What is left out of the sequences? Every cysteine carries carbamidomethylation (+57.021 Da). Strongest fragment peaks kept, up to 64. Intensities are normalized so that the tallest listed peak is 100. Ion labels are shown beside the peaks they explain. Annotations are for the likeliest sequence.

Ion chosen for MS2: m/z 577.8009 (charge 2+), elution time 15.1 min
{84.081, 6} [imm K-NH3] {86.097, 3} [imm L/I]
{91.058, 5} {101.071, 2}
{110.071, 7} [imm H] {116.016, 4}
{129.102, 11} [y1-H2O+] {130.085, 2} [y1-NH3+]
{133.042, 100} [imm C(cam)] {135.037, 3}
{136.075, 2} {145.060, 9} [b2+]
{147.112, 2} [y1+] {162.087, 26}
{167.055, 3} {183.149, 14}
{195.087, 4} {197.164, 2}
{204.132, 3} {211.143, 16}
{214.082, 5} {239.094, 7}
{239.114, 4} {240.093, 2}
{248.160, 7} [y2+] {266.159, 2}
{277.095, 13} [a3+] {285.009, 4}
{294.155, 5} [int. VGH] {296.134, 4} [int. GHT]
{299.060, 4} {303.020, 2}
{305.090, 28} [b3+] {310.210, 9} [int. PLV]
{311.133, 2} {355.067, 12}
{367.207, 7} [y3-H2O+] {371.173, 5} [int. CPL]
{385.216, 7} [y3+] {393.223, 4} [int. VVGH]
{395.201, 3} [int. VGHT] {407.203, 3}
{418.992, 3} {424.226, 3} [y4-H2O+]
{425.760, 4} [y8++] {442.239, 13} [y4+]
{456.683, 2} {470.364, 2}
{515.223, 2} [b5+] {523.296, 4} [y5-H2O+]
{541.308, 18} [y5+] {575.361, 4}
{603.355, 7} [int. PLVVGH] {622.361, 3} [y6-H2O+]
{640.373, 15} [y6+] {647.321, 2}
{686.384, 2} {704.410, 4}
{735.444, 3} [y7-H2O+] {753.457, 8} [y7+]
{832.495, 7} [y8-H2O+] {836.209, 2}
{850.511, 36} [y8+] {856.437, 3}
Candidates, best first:
1. SGCPLVVGHTK (0.99)
PTMs: only the fixed ones; Molecular formula: C49H83N15O15S; Intensity explained: 70%; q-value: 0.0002; Protein match: Glutamine--fructose-6-phosphate aminotransferase [isomerizing] (glmS, A0A0K2GGT3); Protein positions: 174-184; Species: Nitrospira moscoviensis; Measured neutral mass: 1153.587 Da

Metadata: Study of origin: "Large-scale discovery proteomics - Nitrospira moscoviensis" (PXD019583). The sample is from Nitrospira moscoviensis. Experimental condition: run type: fraction series; strain: M-1; genome: NZ_CP011801.1; material: cells; medium: NOB mineral salts medium with nitrite; setting: membrane bioreactor, steady state; extract: soluble protein fraction, high pH reversed-phase fractionated; fraction: high pH fraction 3. Peptides were generated by digestion with trypsin. Data were collected on Q Exactive.